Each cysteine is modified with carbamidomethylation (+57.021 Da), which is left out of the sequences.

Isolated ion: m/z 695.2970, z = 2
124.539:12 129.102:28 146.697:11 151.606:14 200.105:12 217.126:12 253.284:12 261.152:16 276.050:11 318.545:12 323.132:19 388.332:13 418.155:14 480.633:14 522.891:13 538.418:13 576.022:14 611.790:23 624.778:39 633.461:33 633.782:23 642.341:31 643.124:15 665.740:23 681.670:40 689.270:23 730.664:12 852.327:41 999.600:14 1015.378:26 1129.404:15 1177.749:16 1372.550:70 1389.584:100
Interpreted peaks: 261.152 y2 +NK; 689.270 b5; 852.327 b6 +Y; 1015.378 b7 +Y; 129.102 y1-H2O; 418.155 b6-NH3 2+; 1389.584 precursor
Shortlist:
- CERNEYYNNK	good, 90%
PTMs: only the fixed ones
Chemical formula: C57H84N18O21S
Precursor error: +1.1 ppm
From protein: Tetratricopeptide repeat protein (SAMN05444388_109159, A0A1M5S7X6)
Residues: 724-733
Organism: Flavobacterium johnsoniae
Precursor neutral mass: 1388.579 Da
Order not fixed by the main ion series: C1-E5, N9-K10

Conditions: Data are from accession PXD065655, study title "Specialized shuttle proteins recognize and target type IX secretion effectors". The origin of the sample is Flavobacterium johnsoniae. Enzyme used for proteolysis: trypsin. MS used: Q Exactive Plus. Note that fragments of known charge are reported as if singly charged.